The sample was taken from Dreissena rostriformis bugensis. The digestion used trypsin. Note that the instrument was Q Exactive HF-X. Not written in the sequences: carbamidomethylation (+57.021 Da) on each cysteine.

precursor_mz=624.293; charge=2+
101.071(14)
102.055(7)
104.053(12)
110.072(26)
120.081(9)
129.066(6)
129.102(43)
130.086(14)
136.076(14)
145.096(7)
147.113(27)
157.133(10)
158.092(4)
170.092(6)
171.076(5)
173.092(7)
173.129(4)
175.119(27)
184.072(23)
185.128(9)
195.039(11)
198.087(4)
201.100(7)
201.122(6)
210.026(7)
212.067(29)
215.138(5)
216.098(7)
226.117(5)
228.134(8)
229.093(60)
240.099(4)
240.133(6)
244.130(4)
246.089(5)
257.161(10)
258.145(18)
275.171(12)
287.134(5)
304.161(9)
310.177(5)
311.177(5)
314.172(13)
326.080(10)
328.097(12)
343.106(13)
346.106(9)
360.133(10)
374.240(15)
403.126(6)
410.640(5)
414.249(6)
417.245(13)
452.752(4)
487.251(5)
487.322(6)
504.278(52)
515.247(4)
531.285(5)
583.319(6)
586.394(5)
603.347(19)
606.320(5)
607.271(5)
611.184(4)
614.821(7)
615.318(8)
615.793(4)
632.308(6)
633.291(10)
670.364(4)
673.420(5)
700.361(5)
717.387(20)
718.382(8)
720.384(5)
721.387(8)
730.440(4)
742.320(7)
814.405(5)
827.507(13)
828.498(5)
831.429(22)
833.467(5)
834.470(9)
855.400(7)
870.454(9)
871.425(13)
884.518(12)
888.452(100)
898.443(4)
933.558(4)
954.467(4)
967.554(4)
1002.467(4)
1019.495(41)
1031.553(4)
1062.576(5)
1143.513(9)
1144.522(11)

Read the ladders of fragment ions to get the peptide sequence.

Converting the precursor at m/z 624.293 (2+) to neutral mass gives 1246.571 Da.

Reading the y ions from the C-terminus, with water plus a proton (19.018) as the start:
y1 175.119: +156.101 = R
y2 304.161: +129.042 = E
y3 417.245: +113.084 = L/I
y4 504.278: +87.033 = S
y5 603.347: +99.069 = V
y6 717.387: +114.040 = N
y7 831.429: +114.042 = N
y8 888.452: +57.023 = G
y9 1019.495: +131.043 = M
From the final y ion to the full peptide (MH+): 228.08 = possibly M + P, or N + N (order not shown)

b series | from N-terminus | start H+ (1.007):
b2 229.093: +228.086 = possibly M + P, or N + N (order not shown)
b3 360.133: +131.040 = M

Partial sequence: {228.086}MGNNVSLER. L = Leu or Ile.

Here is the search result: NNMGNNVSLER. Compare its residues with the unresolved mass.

228.086 Da is NN, whose residues add up to 228.086.
Its calculated mass is 1246.572 Da, and the precursor gives 1246.571.

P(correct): 0.99
Fragment ions: 102.055 -> immonium E | 104.053 -> immonium M | 158.092 -> y1-NH3 | 173.129 -> SL-CO internal | 175.119 -> y1 | 201.100 -> a2 | 201.122 -> SL internal | 212.067 -> b2-NH3 | 229.093 -> b2 | 246.089 -> NM internal | 287.134 -> y2-NH3 | 304.161 -> y2 | 343.106 -> b3-NH3 | 360.133 -> b3 | 417.245 -> y3 | 487.251 -> y4-NH3 | 504.278 -> y4 | 603.347 -> y5 | 700.361 -> y6-NH3 | 717.387 -> y6 | 814.405 -> y7-NH3 | 831.429 -> y7 | 871.425 -> y8-NH3 | 888.452 -> y8 | 1002.467 -> y9-NH3 | 1019.495 -> y9